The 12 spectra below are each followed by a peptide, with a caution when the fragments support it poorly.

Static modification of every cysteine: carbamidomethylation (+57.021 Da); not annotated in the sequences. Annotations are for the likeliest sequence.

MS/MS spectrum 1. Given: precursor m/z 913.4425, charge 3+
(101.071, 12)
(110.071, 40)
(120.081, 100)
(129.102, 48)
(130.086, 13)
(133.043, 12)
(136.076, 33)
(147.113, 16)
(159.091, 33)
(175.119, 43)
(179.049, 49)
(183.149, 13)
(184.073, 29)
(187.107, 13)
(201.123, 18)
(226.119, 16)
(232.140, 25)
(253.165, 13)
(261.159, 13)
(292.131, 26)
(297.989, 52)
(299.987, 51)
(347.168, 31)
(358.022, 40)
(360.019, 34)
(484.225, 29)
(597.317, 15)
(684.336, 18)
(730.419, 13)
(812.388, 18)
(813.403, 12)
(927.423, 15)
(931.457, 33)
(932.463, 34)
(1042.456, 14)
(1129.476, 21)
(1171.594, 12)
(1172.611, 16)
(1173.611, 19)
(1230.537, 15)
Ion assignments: 175.119 y1, 347.168 y3, 484.225 y4, 597.317 y5, 684.336 y6, 812.388 y7, 927.423 y8, 1042.456 y9, 1129.476 y10, 1230.537 y11, 187.107 b2, 101.071 immonium Q, 110.071 immonium H, 159.091 immonium W
Best candidate: VSDWLLSHVADLGLTSDDQSLHGDR via the M+2 peak
Estimated confidence: 0.90
Theoretical neutral mass: 2735.3151 Da | Matched intensity: 30% | Bond coverage: 11 of 24 | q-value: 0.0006 | Source protein: Uncharacterized protein (NCU03830, Q7S7R3) | Taxon: Neurospora crassa | Order not fixed by the main ion series: V1-S2, D3-L14, G23-D24

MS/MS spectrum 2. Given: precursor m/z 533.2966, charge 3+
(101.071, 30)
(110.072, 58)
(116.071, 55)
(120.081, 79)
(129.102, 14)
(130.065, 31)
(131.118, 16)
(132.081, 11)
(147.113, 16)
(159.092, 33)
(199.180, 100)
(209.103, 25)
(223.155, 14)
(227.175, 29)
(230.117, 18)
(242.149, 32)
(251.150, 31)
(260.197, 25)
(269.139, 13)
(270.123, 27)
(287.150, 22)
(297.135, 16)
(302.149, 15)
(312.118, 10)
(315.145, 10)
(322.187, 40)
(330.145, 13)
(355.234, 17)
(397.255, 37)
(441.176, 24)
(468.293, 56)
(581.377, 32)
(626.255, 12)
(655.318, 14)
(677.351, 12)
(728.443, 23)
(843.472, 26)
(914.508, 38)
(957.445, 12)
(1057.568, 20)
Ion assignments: 147.113 y1, 260.197 y2, 397.255 y3, 468.293 y4, 581.377 y5, 728.443 y6, 843.472 y7, 914.508 y8, 1057.568 y9, 227.175 b2, 355.234 b3, 129.102 y1-H2O, 677.351 y11-H2O++, 199.180 a2, 209.103 AH internal, 223.155 HL-CO internal, 242.149 LQ internal, 251.150 HL internal, 287.150 QW-CO internal, 302.149 WE(me)-CO internal, 315.145 QW internal, 322.187 LAH internal, 330.145 WE(me) internal, 101.071 immonium Q, 110.072 immonium H, 120.081 immonium F, 159.092 immonium W
Best candidate: ILQWE(me)ADFLAHLK
Estimated confidence: 0.90
Theoretical neutral mass: 1596.8664 Da | Matched intensity: 77% | Bond coverage: 11 of 12 | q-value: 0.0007 | Source protein: ATP synthase subunit alpha, mitochondrial (atp-1, P37211) | Taxon: Neurospora crassa | Order not fixed by the main ion series: none

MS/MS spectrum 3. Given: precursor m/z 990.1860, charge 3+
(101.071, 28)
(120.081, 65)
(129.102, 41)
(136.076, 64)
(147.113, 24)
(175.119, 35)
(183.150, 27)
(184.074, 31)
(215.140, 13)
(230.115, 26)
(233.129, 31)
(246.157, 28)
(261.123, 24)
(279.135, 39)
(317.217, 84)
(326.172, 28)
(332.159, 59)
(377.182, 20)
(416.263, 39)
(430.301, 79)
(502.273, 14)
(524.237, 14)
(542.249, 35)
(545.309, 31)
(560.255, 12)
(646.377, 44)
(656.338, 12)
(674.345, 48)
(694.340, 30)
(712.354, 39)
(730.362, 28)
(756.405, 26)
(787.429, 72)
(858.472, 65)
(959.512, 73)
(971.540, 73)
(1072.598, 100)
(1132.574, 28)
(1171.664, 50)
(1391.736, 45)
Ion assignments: 175.119 y1, 246.157 y2, 416.263 y4, 545.309 y5, 674.345 y6, 787.429 y7, 858.472 y8, 959.512 y9, 1072.598 y10, 1171.664 y11, 1391.736 y13, 756.405 b9, 1132.574 b12, 656.338 y6-H2O, 215.140 LT internal, 230.115 TQ internal, 233.129 PY-CO internal, 261.123 PY internal, 332.159 PYA internal, 377.182 FTQ internal, 101.071 immonium Q, 120.081 immonium F, 136.076 immonium Y
Best candidate: GKGNTAAGVFTQPYALGYVLTALEEGIAR via the M+1 peak
Estimated confidence: 0.90
Theoretical neutral mass: 2966.5502 Da | Matched intensity: 60% | Bond coverage: 13 of 28 | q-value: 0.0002 | Source protein: dihydroorotase (NCU04323, V5IMU0) | Taxon: Neurospora crassa | Order not fixed by the main ion series: G1-V9, F10-Q12, P13-L16, G17-Y18, G26-I27

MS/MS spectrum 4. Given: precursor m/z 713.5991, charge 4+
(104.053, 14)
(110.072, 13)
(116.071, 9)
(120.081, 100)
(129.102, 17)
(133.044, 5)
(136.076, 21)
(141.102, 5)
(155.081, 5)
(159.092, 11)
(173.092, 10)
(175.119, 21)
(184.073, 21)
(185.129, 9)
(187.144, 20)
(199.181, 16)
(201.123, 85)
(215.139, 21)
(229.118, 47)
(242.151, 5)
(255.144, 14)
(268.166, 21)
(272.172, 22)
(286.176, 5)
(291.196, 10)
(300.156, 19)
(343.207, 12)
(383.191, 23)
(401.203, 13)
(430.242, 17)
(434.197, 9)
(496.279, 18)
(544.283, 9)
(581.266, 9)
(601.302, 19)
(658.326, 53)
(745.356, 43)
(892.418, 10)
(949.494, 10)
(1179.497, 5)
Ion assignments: 175.119 y1, 272.172 y2, 343.207 y3, 430.242 y4, 544.283 y5, 601.302 y6, 658.326 y7, 745.356 y8, 892.418 y9, 1179.497 y12, 229.118 b2, 300.156 b3, 401.203 b4, 255.144 y2-NH3, 383.191 b4-H2O, 496.279 b5-H2O, 201.123 a2, 155.081 AT-H2O internal, 173.092 AT internal, 185.129 LA internal, 187.144 TL-CO internal, 215.139 TL internal, 268.166 LAT-H2O internal, 286.176 LAT internal, 110.072 immonium H, 120.081 immonium F, 133.044 immonium C(cam), 136.076 immonium Y
Best candidate: DLATLIATILSHYCVGDDFSGGNSAPR via the M+1 peak
Estimated confidence: 0.99
Theoretical neutral mass: 2849.3654 Da | Matched intensity: 83% | Bond coverage: 13 of 26 | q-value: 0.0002 | Source protein: Nuclear import and export protein Msn5 (NCU02387, Q7S4P7) | Taxon: Neurospora crassa | Order not fixed by the main ion series: D1-L2, L5-V15, G16-D18

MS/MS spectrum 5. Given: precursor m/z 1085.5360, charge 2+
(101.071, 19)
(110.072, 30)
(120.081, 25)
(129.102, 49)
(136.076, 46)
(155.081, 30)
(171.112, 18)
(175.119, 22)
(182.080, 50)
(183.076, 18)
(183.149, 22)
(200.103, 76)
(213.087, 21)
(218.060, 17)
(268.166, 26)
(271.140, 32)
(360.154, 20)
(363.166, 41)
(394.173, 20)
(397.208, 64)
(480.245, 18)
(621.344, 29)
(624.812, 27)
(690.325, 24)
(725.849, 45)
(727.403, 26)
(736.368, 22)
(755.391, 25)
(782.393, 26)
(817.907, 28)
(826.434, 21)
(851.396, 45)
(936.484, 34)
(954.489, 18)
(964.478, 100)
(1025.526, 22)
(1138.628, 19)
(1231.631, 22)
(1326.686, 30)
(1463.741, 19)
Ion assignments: 182.080 y1, 621.344 b5, 736.368 b6, 851.396 b7, 964.478 b8, 1231.631 b11, 363.166 y3-H2O, 936.484 a8, 268.166 IPG internal, 271.140 AQA internal, 397.208 PGIE internal, 101.071 immonium Q, 136.076 immonium Y
Best candidate: KVYMVDDIPGIETSGLAQAY
Estimated confidence: 0.90
Theoretical neutral mass: 2169.0664 Da | Matched intensity: 43% | Bond coverage: 6 of 19 | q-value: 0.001 | Source protein: Bifunctional purine biosynthesis protein (ad-5, Q7SDI1) | Taxon: Neurospora crassa | Cleavage: one end was not made by the enzyme | Order not fixed by the main ion series: K1-V5, P9-I11, E12-A19

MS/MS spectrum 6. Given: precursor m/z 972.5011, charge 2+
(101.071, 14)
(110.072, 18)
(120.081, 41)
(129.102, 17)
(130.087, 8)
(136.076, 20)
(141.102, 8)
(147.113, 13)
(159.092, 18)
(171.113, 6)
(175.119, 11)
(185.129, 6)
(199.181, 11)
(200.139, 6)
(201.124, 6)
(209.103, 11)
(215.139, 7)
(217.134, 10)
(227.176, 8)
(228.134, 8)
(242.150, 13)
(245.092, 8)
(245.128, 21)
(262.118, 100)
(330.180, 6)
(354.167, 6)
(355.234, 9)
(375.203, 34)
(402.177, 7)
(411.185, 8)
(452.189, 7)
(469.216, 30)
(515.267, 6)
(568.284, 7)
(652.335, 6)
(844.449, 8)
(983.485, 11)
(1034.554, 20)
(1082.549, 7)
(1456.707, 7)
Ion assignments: 469.216 y5, 568.284 y6, 983.485 y11, 1082.549 y12, 1456.707 y16, 262.118 b2, 375.203 b3, 452.189 y5-NH3, 245.092 b2-NH3, 171.113 GL internal, 199.181 LL-CO internal, 200.139 NL-CO internal, 201.124 LS internal, 209.103 HA internal, 227.176 LL internal, 228.134 NL internal, 110.072 immonium H, 120.081 immonium F
Best candidate: FNLLSASEVSGTGLVHAGAN
Estimated confidence: 0.90
Theoretical neutral mass: 1942.9749 Da | Matched intensity: 58% | Bond coverage: 7 of 19 | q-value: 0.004 | Source protein: Cytochrome b-c1 complex subunit 2, mitochondrial (ucr-1, O60044) | Taxon: Neurospora crassa | Cleavage: one end was not made by the enzyme | Order not fixed by the main ion series: F1-N2, S5-E8, S10-L14, H16-N20

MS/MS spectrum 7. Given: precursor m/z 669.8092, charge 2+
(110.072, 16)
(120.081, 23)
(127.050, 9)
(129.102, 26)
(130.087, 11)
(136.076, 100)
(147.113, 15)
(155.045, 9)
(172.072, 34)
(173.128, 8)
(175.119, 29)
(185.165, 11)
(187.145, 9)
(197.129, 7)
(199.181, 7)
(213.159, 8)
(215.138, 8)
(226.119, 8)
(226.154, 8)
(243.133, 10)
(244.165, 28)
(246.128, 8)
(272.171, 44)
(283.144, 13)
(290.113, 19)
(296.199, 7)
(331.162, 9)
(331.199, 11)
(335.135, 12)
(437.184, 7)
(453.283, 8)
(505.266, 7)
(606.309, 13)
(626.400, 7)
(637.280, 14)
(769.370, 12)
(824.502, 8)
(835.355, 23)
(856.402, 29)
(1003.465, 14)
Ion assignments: 147.113 y1, 244.165 y2, 331.199 y3, 505.266 y5, 606.309 y6, 769.370 y7, 856.402 y8, 1003.465 y9, 172.072 b2, 335.135 b3, 129.102 y1-H2O, 130.087 y1-NH3, 226.154 y2-H2O, 155.045 b2-NH3, 120.081 immonium F, 136.076 immonium Y
Best candidate: GNYFSYTSSSPK via the M+1 peak
Estimated confidence: 0.99
Theoretical neutral mass: 1336.5935 Da | Matched intensity: 54% | Bond coverage: 9 of 11 | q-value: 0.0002 | Source protein: L-2-hydroxyglutarate dehydrogenase, mitochondrial (NCU08048, Q7SAJ3) | Taxon: Neurospora crassa | Order not fixed by the main ion series: G1-N2

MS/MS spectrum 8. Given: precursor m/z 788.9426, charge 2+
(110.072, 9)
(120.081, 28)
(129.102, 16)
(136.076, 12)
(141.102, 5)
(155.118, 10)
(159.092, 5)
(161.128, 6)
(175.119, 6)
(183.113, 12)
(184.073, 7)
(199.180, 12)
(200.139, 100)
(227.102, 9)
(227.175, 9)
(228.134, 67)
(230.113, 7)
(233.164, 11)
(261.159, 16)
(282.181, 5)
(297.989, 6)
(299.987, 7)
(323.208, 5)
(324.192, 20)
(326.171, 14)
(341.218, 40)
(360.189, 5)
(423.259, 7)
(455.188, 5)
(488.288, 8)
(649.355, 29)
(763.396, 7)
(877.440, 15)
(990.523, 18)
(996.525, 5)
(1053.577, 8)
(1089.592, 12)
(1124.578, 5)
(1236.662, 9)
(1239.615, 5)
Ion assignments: nothing assigned
Best candidate: no confident match

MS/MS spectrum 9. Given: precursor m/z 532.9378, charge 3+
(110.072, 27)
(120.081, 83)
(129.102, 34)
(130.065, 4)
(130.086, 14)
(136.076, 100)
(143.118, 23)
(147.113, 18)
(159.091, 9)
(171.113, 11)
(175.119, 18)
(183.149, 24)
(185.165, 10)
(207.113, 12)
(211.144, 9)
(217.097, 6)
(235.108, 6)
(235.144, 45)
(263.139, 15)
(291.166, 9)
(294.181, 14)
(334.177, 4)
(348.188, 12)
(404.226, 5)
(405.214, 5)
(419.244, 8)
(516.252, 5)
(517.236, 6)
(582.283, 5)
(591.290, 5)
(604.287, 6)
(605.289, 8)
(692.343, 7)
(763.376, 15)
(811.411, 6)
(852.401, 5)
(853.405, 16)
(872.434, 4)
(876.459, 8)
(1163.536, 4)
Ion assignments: 147.113 y1, 294.181 y2, 811.411 y6, 582.283 y10++, 263.139 b2, 334.177 b3, 129.102 y1-H2O, 130.086 y1-NH3, 404.226 y3-H2O, 405.214 y3-NH3, 235.144 a2, 143.118 AV-CO internal, 171.113 AV internal, 207.113 YA-CO internal, 235.108 YA internal, 110.072 immonium H, 120.081 immonium F, 136.076 immonium Y
Best candidate: VYAVGTGHNQFQFK via the M+1 peak
Estimated confidence: 0.90
Theoretical neutral mass: 1594.7892 Da | Matched intensity: 68% | Bond coverage: 6 of 13 | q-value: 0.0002 | Source protein: Ribosome biogenesis protein Sqt1 (NCU02477, Q7SG87) | Taxon: Neurospora crassa | Order not fixed by the main ion series: V1-Y2, G5-H8, N9-Q12

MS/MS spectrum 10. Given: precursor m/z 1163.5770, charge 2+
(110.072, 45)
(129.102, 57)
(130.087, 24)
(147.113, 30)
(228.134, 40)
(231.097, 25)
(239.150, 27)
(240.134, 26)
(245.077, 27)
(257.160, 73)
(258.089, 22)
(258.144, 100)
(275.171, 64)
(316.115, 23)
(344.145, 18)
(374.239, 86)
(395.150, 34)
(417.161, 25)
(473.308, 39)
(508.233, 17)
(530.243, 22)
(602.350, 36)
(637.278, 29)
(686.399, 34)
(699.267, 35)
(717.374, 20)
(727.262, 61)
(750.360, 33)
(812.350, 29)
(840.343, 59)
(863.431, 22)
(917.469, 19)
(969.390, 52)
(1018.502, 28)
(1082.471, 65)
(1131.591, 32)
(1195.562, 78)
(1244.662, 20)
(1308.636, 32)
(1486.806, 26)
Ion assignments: 147.113 y1, 275.171 y2, 374.239 y3, 473.308 y4, 602.350 y5, 717.374 y6, 917.469 y8, 1018.502 y9, 1131.591 y10, 1244.662 y11, 1486.806 y13, 727.262 b6, 840.343 b7, 969.390 b8, 1082.471 b9, 1195.562 b10, 1308.636 b11, 129.102 y1-H2O, 130.087 y1-NH3, 257.160 y2-H2O, 258.144 y2-NH3, 699.267 a6, 812.350 a7, 228.134 VQ internal, 231.097 TE internal, 245.077 DE internal, 258.089 PC internal, 316.115 EAD internal, 344.145 DEV internal, 395.150 PCH internal, 417.161 TEAD internal, 508.233 PCHI internal, 637.278 PCHIE internal, 750.360 PCHIEL internal, 110.072 immonium H
Best candidate: MSNPCHIELILTEADEVVQK
Estimated confidence: 0.99
Theoretical neutral mass: 2325.1345 Da | Matched intensity: 91% | Bond coverage: 13 of 19 | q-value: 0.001 | Source protein: Large ribosomal subunit protein uL22 (rpl-17, Q9HE25) | Taxon: Neurospora crassa | Cleavage: one end was not made by the enzyme | Order not fixed by the main ion series: M1-H6, E13-A14

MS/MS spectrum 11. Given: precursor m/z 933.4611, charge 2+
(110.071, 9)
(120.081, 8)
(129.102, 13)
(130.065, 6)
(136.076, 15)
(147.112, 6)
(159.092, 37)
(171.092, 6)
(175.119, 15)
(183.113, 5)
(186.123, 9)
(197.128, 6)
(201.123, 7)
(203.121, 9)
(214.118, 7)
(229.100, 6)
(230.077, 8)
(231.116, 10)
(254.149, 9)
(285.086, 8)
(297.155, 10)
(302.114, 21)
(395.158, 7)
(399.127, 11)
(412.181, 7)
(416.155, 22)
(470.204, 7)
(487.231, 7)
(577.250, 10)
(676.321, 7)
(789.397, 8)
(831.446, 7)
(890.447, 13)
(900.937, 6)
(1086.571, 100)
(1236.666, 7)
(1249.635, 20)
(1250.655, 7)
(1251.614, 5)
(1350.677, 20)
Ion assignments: 175.119 y1, 577.250 y5, 676.321 y6, 789.397 y7, 890.447 y8, 1086.571 y10, 1249.635 y11, 1350.677 y12, 302.114 b2, 416.155 b3, 399.127 b3-NH3, 183.113 VT-H2O internal, 186.123 NV-CO internal, 197.128 PV internal, 201.123 VT internal, 214.118 NV internal, 230.077 DN internal, 136.076 immonium Y, 159.092 immonium W
Best candidate: WDNVTYPVTLVCAGNR via the M+1 peak
Estimated confidence: 0.99
Theoretical neutral mass: 1863.8938 Da | Matched intensity: 68% | Bond coverage: 10 of 15 | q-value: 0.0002 | Source protein: Nitrate reductase [NADPH] (nit-3, P08619) | Taxon: Neurospora crassa | Order not fixed by the main ion series: W1-D2, P7-V8, C12-N15

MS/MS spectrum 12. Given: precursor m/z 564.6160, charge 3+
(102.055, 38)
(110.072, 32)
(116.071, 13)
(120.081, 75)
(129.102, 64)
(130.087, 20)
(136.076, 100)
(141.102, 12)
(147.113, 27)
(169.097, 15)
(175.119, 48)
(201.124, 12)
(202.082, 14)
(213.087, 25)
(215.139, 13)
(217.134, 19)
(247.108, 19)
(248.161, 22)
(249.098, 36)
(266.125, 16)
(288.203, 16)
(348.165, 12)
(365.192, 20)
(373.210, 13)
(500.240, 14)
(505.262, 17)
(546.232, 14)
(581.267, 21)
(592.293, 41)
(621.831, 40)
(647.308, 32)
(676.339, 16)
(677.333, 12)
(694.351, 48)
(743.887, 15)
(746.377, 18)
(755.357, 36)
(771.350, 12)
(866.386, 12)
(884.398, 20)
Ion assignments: 175.119 y1, 500.240 y4, 647.308 y5, 746.377 y6, 129.102 b2++, 110.072 immonium H, 120.081 immonium F
Best candidate: KKPDMACLVFGHMR via the M+2 peak
Estimated confidence: 0.80

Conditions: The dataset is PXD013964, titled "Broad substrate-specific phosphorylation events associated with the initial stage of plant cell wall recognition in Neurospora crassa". Sample origin: Neurospora crassa. Recorded for this sample: strain: FGSC 2489; genotype: wild type; medium: Vogel's salts, pre-grown on 2% sucrose; treatment: glucomannodextrins; dose: 2 mM; time: 2 minute. Enzymatic digestion was performed using trypsin. The instrument used was Q Exactive.